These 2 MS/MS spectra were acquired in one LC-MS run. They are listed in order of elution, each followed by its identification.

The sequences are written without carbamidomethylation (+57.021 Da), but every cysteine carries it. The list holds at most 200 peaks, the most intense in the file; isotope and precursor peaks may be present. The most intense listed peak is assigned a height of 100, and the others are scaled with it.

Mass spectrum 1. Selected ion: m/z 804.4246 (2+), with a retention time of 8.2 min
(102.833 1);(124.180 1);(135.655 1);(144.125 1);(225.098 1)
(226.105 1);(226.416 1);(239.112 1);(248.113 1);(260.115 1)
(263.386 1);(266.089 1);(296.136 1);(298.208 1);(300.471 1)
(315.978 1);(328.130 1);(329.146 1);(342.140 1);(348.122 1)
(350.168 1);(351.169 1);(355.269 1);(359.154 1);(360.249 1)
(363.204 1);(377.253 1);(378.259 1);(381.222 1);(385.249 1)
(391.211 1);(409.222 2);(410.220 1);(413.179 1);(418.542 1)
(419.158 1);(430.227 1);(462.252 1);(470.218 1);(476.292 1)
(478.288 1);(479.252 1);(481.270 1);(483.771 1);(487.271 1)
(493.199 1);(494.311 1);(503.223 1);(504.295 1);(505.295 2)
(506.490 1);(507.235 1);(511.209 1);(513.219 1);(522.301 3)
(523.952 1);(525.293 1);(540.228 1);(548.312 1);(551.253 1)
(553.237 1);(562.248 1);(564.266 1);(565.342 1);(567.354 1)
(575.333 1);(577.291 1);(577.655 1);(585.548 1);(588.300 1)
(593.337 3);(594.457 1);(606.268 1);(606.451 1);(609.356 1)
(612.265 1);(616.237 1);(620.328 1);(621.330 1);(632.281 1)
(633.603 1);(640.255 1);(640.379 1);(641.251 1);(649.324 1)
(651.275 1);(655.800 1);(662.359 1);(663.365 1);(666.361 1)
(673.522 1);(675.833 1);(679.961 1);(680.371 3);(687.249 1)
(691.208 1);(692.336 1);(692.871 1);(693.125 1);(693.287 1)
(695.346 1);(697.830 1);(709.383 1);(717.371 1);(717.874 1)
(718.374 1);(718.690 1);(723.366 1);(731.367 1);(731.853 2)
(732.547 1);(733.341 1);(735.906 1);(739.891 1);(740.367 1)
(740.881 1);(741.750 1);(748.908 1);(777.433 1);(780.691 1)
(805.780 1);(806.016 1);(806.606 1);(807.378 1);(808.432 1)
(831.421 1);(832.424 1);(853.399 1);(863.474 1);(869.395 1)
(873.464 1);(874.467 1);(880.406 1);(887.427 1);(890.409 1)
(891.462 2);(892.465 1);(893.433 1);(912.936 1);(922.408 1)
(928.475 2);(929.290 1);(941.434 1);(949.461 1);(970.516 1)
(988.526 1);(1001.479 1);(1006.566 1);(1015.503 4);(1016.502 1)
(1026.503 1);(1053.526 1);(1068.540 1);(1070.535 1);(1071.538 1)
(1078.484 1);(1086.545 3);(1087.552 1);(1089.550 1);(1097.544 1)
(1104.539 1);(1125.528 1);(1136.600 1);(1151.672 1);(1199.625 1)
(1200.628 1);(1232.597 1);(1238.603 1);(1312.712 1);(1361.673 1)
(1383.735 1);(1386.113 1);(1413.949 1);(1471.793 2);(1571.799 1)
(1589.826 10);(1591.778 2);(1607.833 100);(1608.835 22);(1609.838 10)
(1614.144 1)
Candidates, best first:
1. HSAILASPNPDEKTK (fairly confident, 90%)
Chemical formula: C69H114N20O24 | Explained intensity: 80% | Backbone bonds with an ion: 13 of 14 | Species: Mus musculus
Peak assignments:
b(2) 225.098
b(3) 296.136
a(4) 381.222
b(4)-H2O 391.211
b(4) 409.222
a(5) 494.311
b(5)-H2O 504.295
y(4) 505.295
b(5) 522.301
a(6) 565.342
b(6)-H2O 575.333
b(6) 593.337
y(5) 620.328
y(5) isotope 621.330
b(7)-H2O 662.359
b(7)-H2O isotope 663.365
b(7) 680.371
y(6) 717.371
y(6) isotope 718.374
b(14)++ 731.367
y(14)++ 735.906
b(8) 777.433
y(7) 831.421
y(7) isotope 832.424
a(9) 863.474
b(9)-H2O 873.464
b(9)-H2O isotope 874.467
b(9) 891.462
b(9) isotope 892.465
y(8) 928.475
b(10)-H2O 970.516
b(10) 988.526
y(9) 1015.503
y(9) isotope 1016.502
y(10)-H2O 1068.540
y(10) 1086.545
y(10) isotope 1087.552
y(11) 1199.625
y(11) isotope 1200.628
b(12) 1232.597
y(12) 1312.712
y(13) 1383.735
p 1607.833
p isotope 1608.835
p 2nd isotope 1609.838

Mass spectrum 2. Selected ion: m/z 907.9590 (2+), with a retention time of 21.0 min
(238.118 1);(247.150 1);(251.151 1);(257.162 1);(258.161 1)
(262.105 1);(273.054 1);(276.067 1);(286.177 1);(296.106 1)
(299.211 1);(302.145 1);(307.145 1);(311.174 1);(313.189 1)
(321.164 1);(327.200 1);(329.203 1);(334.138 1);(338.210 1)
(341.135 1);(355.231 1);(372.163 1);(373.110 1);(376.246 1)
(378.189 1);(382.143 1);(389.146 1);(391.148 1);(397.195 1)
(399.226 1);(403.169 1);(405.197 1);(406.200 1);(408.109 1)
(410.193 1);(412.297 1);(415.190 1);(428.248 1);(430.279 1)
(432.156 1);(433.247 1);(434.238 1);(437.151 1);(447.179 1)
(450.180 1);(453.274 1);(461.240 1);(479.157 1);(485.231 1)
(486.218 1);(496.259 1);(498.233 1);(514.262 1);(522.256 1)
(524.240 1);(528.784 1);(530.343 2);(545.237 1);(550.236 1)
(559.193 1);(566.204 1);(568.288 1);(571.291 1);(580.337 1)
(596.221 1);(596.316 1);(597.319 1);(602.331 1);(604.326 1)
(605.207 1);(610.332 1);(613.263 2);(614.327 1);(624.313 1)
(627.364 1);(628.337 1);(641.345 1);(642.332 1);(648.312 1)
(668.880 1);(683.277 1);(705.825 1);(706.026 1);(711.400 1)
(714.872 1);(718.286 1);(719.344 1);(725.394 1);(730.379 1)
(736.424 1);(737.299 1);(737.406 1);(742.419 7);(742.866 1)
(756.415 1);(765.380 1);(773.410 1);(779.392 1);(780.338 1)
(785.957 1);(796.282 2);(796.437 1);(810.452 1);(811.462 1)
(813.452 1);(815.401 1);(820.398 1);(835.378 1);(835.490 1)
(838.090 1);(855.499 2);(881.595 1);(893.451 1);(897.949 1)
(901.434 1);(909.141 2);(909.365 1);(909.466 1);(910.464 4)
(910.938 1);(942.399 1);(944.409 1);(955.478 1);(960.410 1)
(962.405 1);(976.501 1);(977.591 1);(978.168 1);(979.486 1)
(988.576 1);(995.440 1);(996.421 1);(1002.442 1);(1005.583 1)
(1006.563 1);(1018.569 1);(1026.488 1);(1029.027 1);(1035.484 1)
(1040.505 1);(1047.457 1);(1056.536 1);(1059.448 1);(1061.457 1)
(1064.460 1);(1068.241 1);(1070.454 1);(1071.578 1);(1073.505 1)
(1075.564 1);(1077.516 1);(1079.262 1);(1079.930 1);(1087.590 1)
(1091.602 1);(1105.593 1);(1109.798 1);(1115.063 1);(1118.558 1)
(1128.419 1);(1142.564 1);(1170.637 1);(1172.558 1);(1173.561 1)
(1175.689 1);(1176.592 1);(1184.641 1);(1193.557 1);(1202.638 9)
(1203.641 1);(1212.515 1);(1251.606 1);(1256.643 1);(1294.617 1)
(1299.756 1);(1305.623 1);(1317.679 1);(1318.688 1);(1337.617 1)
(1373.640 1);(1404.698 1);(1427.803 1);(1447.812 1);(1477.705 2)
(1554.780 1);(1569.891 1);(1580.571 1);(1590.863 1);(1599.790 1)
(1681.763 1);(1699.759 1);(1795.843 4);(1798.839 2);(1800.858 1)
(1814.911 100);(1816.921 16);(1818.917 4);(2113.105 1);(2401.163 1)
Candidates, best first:
1. [-17.0265]-QLICDPSYIPDRVQK (fairly confident, 90%)
Chemical formula: C80H127N21O25S | Explained intensity: 60% | Backbone bonds with an ion: 8 of 14 | Species: Mus musculus
Peak assignments:
y(2)-H2O 257.162
b(3) 338.210
y(7)++ 428.248
b(4) 498.233
y(4) 530.343
b(5) 613.263
y(5)-H2O 627.364
y(5)-NH3 628.337
y(6)-NH3 725.394
y(6) 742.419
y(7) 855.499
b(8)-H2O 942.399
b(8) 960.410
y(8) 1018.569
b(9) 1073.505
y(9)-H2O 1087.590
y(9) 1105.593
y(10)-H2O 1184.641
y(10) 1202.638
y(10) isotope 1203.641
y(11) 1317.679
y(11) isotope 1318.688
y(12) 1477.705
p 1814.911

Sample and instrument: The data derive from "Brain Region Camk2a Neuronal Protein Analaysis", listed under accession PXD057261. Sampled organism(s): Mus musculus. Sample details: extract: BONCAT-labelled protein enrichment (DBCO beads). Digestion enzyme: trypsin. Acquisition was done on timsTOF Pro.